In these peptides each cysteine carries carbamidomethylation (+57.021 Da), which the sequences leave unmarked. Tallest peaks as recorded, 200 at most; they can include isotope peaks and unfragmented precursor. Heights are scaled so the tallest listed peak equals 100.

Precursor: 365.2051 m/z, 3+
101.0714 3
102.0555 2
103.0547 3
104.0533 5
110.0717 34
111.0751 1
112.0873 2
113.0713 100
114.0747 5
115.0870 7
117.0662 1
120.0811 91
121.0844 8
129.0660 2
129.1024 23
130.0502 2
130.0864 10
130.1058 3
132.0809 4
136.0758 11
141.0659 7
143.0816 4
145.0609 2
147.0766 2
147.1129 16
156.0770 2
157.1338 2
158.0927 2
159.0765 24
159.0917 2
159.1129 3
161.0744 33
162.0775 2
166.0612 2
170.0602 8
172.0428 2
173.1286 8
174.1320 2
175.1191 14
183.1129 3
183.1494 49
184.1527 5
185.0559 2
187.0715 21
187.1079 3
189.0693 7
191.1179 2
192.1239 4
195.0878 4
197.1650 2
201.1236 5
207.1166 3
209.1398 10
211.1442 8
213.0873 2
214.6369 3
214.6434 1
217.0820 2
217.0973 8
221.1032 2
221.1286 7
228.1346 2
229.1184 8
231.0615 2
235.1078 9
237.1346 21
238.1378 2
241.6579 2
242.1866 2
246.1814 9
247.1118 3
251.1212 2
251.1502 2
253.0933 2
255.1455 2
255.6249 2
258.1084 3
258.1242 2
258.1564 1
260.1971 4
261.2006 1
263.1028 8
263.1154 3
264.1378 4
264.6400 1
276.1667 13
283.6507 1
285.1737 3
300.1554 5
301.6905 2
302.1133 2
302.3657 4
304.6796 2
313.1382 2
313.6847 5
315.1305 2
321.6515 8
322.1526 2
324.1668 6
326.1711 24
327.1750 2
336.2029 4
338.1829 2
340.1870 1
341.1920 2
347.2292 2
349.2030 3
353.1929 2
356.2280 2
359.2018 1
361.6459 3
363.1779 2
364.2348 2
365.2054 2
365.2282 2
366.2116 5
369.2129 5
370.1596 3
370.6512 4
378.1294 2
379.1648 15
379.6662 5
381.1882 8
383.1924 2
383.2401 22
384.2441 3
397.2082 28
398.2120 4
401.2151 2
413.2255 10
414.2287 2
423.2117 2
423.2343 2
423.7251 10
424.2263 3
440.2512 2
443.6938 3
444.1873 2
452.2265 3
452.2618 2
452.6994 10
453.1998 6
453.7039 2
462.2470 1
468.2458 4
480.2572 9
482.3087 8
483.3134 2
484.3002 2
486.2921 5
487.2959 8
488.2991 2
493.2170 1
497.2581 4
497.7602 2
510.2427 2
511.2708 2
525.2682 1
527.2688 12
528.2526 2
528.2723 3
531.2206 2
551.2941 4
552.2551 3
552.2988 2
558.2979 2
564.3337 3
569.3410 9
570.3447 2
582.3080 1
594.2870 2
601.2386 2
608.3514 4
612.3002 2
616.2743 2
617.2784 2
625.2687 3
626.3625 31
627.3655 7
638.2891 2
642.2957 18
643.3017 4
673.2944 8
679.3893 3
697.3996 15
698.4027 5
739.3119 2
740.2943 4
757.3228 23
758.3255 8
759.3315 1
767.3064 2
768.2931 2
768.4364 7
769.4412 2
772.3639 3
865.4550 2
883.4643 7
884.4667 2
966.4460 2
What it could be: {"PIDAAGSVHVK": "99%"}
Chemical formula: C48H80N14O15; Mass error: +0.7 ppm; Explained intensity: 34%; Cleavages seen: 9 of 10; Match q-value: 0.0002
Fragment matches: 147.1129 (y(1)), 246.1814 (y(2)), 383.2401 (y(3)), 192.1239 (y(3)²⁺), 482.3087 (y(4)), 241.6579 (y(4)²⁺), 569.3410 (y(5)), 285.1737 (y(5)²⁺), 626.3625 (y(6)), 313.6847 (y(6)²⁺), 697.3996 (y(7)), 349.2030 (y(7)²⁺), 768.4364 (y(8)), 883.4643 (y(9)), 211.1442 (b(2)), 326.1711 (b(3)), 397.2082 (b(4)), 468.2458 (b(5)), 525.2682 (b(6)), 612.3002 (b(7)), 129.1024 (y(1)-H2O), 130.0864 (y(1)-NH3), 365.2282 (y(3)-H2O), 276.1667 (y(5)-H2O²⁺), 608.3514 (y(6)-H2O), 304.6796 (y(6)-H2O²⁺), 679.3893 (y(7)-H2O), 865.4550 (y(9)-H2O), 594.2870 (b(7)-H2O), 183.1494 (a(2)), 369.2129 (a(4)), 440.2512 (a(5)), 359.2018 (p-H2O³⁺), 365.2054 (p³⁺), 258.1084 (int DAA), 300.1554 (int IDA), 315.1305 (int DAAG), 324.1668 (int SVH), 336.2029 (int VHV), 381.1882 (int GSVH), 423.2343 (int SVHV), 110.0717 (imm(H)), 111.0751 (imm(H) M+1), 130.1058 (y(1)-H2O M+1), 184.1527 (a(2) M+1), 327.1750 (b(3) M+1), 384.2441 (y(3) M+1), 398.2120 (b(4) M+1), 483.3134 (y(4) M+1), 570.3447 (y(5) M+1), 627.3655 (y(6) M+1), 698.4027 (y(7) M+1), 769.4412 (y(8) M+1), 884.4667 (y(9) M+1)

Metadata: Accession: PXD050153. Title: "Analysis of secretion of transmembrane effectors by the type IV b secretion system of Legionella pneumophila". This one is from Legionella pneumophila. Digested with trypsin. Instrument: Q Exactive; fragmentation: HCD.